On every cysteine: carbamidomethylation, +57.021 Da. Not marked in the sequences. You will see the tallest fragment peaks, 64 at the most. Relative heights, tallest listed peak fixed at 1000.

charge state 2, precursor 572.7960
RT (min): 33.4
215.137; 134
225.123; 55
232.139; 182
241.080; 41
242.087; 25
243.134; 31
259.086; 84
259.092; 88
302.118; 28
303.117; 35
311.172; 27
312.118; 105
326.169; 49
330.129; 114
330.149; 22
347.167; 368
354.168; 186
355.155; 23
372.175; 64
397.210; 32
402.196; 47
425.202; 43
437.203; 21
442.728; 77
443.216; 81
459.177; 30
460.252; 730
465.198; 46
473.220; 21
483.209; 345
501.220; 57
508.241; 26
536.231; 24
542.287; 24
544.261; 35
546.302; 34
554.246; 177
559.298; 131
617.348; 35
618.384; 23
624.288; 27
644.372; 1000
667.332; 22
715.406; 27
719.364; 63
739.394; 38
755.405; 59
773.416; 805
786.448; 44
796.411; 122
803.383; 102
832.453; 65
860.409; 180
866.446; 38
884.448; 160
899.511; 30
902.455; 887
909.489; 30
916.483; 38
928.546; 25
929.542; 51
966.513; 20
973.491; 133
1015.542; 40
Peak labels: [(232.139, "y2 +GR"), (347.167, "y3 +D"), (460.252, "y4 +L"), (644.372, "y6 +AL"), (773.416, "y7 +E"), (902.455, "y8 +E"), (1015.542, "y9 +I"), (243.134, "b2 +EI"), (372.175, "b3 +E"), (501.220, "b4 +E"), (755.405, "y7-H2O"), (884.448, "y8-H2O"), (442.728, "y8-H2O^2"), (443.216, "y8-NH3^2"), (225.123, "b2-H2O"), (354.168, "b3-H2O"), (483.209, "b4-H2O"), (554.246, "b5-H2O"), (667.332, "b6-H2O"), (215.137, "a2"), (241.080, "int EE-H2O"), (259.092, "int EE"), (312.118, "int EEA-H2O"), (330.129, "int EEA")]
Possible sequences:
1. EIEEALLDGR [0.99]
Monoisotopic mass: 1143.5772 Da
Mass error: +0.2 ppm
Explained intensity: 75%
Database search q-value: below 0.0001
From protein: Porphobilinogen deaminase (hemC, B8GXG1)
Position in protein: 76-85

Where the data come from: Sample: Caulobacter vibrioides NA1000. The sample: strain: NA1000; material: whole cells. The proteins underwent trypsin digestion. The peptides were measured on timsTOF Pro.